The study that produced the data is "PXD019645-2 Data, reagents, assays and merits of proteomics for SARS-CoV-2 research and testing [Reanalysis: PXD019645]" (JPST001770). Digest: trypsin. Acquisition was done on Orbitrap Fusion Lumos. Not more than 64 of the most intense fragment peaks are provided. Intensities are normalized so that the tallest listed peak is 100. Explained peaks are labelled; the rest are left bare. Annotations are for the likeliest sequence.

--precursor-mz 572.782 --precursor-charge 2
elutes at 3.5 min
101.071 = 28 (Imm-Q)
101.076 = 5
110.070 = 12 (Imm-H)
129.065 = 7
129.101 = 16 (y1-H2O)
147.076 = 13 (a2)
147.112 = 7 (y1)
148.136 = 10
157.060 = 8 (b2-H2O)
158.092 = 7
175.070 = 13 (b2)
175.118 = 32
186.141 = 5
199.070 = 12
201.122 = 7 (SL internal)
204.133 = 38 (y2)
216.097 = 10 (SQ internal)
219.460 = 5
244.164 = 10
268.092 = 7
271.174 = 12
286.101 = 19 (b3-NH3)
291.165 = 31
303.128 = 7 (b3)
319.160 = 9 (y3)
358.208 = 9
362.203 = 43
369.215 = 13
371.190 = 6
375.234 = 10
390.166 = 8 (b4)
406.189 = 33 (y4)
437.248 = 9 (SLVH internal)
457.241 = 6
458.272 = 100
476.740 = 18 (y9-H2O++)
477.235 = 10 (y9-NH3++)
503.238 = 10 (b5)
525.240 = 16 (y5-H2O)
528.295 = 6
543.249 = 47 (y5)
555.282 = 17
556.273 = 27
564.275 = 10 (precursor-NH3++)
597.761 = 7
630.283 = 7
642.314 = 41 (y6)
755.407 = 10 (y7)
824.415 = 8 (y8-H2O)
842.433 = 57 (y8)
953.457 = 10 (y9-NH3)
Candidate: SSQSLVHSDGK (99%)
Modifications: none
Chemical formula: C46H77N15O19
Explained intensity: 54%
Bond coverage: 9 of 10
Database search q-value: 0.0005
Precursor neutral mass: 1143.549 Da
Residues the ladder does not order: none